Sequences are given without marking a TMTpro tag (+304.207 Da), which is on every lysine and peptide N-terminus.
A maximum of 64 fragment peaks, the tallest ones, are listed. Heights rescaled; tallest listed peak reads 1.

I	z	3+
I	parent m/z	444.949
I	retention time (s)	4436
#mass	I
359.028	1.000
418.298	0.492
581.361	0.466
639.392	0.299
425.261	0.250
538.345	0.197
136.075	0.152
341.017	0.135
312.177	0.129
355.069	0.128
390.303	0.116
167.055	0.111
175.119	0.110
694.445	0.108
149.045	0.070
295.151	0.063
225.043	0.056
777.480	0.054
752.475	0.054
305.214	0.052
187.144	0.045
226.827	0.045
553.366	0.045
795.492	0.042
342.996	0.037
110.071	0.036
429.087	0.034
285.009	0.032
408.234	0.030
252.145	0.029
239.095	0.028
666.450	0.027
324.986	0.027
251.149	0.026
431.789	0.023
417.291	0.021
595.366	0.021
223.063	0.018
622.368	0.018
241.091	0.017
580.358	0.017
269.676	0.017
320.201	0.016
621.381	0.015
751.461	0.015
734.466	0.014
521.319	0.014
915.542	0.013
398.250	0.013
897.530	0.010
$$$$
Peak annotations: y1 +R (175.12), y2 +H (312.18), y3 +I (425.26), y4 +L (538.35), y4(2+) (269.68), y5 +T (639.39), y5(2+) (320.20), y6 +L (752.48), y7 +Y (915.54), b1 +I (418.30), b2 +Y (581.36), b3 +L (694.45), b4 +T (795.49), y2-NH3 (295.15), y3-NH3 (408.23), y4-NH3 (521.32), y5-H2O (621.38), y5-NH3 (622.37), y6-H2O (734.47), y7-H2O (897.53), b4-H2O (777.48), a1 (390.30), a2 (553.37), a3 (666.45), int(IH) (251.15), imm. H (110.07), imm. Y (136.08), whole tag (305.21)
Peptide matches:
1. IYLTLIHR - 0.99
Theoretical neutral mass: 1331.8250 Da
Share of listed intensity explained: 60%
Bonds covered: 7 of 7
Source protein: Dihydrofolate reductase (folA, Q6MID1)
Position in protein: 124-131
Taxon: Bdellovibrio bacteriovorus
Order not shown by the fragments: none

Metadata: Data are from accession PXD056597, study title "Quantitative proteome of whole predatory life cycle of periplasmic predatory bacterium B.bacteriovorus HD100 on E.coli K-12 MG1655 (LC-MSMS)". The analysed material came from Bdellovibrio bacteriovorus HD100. Digestion protease: trypsin. Data were collected on Orbitrap Fusion Lumos.